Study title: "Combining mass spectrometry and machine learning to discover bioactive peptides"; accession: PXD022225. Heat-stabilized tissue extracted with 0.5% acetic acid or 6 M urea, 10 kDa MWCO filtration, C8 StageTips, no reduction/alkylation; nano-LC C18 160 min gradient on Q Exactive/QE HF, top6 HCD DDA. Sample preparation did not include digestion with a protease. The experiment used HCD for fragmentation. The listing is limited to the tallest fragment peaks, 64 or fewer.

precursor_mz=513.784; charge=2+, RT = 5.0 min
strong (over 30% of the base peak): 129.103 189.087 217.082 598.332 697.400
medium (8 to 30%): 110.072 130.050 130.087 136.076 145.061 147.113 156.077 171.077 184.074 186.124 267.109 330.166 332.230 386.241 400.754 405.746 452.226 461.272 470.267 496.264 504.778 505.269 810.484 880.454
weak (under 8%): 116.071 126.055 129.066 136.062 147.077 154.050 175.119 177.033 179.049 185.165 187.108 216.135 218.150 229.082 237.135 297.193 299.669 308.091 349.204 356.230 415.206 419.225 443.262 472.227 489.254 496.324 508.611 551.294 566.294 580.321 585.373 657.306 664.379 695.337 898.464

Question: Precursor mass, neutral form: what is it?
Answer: Computed: 1025.553 Da. Method: (m/z − 1.00728) × 2.

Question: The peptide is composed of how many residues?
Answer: The peptide has 9 residues.

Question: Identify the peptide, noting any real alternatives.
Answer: SEIVHEGKK
Est. probability: 99%

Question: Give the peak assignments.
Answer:
110.072	imm H
129.103	y1-H2O
130.087	y1-NH3
147.113	y1
186.124	internal GK
189.087	a2
217.082	b2
237.135	internal VH
267.109	internal HE
299.669	y5 2+
330.166	b3
332.230	y3
349.204	y6 2+
405.746	y7 2+
443.262	y4-H2O
452.226	internal HEGK
461.272	y4
470.267	y8 2+
504.778	p-H2O 2+
505.269	p-NH3 2+
566.294	b5
580.321	y5-H2O
598.332	y5
695.337	b6
697.400	y6
810.484	y7
880.454	b8

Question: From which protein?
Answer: Fatty acid-binding protein, liver (Fabp1, P12710), residues 39 to 47.

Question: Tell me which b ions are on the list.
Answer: b2, b3, b5, b6 and b8.